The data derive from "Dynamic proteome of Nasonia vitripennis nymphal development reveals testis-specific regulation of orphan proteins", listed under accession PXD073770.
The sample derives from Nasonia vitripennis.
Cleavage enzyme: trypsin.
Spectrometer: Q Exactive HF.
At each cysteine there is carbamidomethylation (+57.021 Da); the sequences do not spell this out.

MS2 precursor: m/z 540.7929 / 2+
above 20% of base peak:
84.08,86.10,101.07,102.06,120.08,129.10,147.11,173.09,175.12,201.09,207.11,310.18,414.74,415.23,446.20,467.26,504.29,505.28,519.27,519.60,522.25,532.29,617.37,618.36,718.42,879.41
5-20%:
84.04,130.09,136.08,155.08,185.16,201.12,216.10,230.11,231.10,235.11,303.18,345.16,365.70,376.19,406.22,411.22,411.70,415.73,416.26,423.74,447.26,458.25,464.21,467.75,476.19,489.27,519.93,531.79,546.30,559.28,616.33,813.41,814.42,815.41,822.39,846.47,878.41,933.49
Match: FSQTIGGSRK
Probability: 99%
Alternative assignments: none close
Mods: none; Chemical formula: C46H77N15O15; Theoretical neutral mass: 1079.5724 Da; Precursor error: -1.0 ppm; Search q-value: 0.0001; From protein: Ribosomal protein L15 (100115408, A0A7M7R3L3); Location: 180-189; Protein's organism: Nasonia vitripennis; Measured neutral mass: 1079.571 Da
Identified fragments: y5 at 504.29; y7 at 718.42; y1-18 at 129.10; immonium F at 120.08; immonium Q at 101.07; y1 at 147.11; y6 at 617.37; y9(2+) at 467.26; immonium K-17 at 84.08; y8-17(2+) at 415.23; b4-18 at 446.20; immonium L/I at 86.10; a2 at 207.11; y8-18(2+) at 414.74; precursor-18(2+)+i at 532.29; y1-17 at 130.09; precursor-18(2+) at 531.79; b3-18 at 345.16; y8 at 846.47; immonium Q-17 at 84.04; b4 at 464.21; b2 at 235.11; y4 at 447.26; y9-18(2+) at 458.25; internal-SQ at 216.10; internal-QT at 230.11; y8(2+) at 423.74; y9 at 933.49; b5-18 at 559.28